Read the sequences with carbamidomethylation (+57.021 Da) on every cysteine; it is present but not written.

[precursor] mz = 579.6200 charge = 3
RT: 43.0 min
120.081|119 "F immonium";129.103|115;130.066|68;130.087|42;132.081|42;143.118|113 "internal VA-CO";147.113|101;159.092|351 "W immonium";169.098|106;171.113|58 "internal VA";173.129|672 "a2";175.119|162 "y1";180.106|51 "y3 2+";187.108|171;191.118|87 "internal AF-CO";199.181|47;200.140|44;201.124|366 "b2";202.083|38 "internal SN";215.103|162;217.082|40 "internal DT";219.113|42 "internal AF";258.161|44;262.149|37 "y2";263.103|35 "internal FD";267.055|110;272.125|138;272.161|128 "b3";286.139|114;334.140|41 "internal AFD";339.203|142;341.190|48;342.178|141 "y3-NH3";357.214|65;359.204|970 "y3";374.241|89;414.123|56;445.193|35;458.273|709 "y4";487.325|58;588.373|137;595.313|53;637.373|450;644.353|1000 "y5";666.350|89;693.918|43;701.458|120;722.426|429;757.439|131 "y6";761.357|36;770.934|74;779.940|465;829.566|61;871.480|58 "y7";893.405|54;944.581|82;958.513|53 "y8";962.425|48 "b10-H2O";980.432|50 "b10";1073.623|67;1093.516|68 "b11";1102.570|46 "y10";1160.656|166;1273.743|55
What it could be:
#1 TVAFDTGSSNLWVPSR [90%]
PTMs: none
Precursor error: -8.5 ppm
Matched intensity: 57%
Neutral mass: 1735.838 Da

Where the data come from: The sample was sourced from Homo sapiens. The experiment used HCD for fragmentation.